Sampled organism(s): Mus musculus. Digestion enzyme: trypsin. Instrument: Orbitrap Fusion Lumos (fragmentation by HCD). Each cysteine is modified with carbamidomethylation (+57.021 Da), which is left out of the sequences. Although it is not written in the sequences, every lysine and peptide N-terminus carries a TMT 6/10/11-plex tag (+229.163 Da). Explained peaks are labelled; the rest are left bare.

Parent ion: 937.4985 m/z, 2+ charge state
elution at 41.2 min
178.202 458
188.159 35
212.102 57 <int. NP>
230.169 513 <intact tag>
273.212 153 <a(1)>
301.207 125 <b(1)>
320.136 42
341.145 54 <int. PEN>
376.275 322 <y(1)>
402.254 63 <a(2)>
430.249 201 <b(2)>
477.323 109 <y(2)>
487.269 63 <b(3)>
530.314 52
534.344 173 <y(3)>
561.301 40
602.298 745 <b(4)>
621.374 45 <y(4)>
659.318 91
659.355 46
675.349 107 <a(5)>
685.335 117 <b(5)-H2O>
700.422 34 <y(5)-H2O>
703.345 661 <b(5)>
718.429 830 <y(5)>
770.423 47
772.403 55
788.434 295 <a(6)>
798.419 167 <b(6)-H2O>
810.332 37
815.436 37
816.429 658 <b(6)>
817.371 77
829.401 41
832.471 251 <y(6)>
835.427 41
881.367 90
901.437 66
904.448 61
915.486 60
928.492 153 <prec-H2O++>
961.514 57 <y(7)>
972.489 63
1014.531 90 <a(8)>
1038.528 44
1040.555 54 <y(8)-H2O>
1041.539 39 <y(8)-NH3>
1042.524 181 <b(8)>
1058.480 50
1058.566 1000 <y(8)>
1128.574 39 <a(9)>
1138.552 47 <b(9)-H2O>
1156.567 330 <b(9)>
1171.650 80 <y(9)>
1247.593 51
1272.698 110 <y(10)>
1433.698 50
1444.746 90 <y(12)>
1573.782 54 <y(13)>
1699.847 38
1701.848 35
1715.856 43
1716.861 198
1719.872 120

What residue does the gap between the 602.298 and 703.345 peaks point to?
With a residue mass of 101.048, threonine (T) matches the gap of 101.047.

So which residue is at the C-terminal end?
It is lysine (K).

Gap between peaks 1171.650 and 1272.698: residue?
The observed gap, 101.048, agrees with the residue mass of threonine (T), 101.048.

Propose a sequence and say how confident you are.
1) AEGDTLPENPSGTK | almost certain

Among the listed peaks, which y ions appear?
y1, y2, y3, y4, y5, y6, y7, y8, y9, y10, y12 and y13.

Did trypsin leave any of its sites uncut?
Missed cleavages: none.

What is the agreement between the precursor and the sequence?
Calculation gives m/z 937.4990, hence an error of -0.5 ppm.

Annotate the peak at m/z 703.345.
m/z 703.345 is assigned as b(5), that is, the first 5 residues (AEGDT), charge 1+.